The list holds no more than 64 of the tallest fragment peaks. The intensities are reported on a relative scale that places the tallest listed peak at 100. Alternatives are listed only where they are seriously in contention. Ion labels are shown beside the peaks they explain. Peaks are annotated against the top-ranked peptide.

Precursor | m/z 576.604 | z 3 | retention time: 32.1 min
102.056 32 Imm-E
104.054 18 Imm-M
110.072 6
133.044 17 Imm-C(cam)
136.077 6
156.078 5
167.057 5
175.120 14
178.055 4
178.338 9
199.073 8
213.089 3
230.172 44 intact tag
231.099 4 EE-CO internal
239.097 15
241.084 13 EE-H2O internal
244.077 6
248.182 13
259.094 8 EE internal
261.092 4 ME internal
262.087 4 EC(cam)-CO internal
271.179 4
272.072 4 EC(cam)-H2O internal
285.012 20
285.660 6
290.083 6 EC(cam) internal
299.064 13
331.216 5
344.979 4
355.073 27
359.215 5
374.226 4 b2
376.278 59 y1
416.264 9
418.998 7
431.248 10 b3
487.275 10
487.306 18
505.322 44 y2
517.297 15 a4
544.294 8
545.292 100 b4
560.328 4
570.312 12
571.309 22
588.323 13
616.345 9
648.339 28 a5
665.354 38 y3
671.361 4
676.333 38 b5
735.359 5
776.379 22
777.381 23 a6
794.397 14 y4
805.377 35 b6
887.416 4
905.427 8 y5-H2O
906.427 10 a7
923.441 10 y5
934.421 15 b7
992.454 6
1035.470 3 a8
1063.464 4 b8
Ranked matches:
  (tmt)-GSGNMEEEC(cam)EK(tmt), 0.99
Calculated monoisotopic mass: 1726.7908 Da
Matched intensity: 65%
Backbone bonds with an ion: 9 of 10

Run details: Species listed for the study: Homo sapiens and Rattus norvegicus. Proteins were proteolysed with trypsin. Fragmentation: HCD; instrument: Orbitrap Fusion Lumos.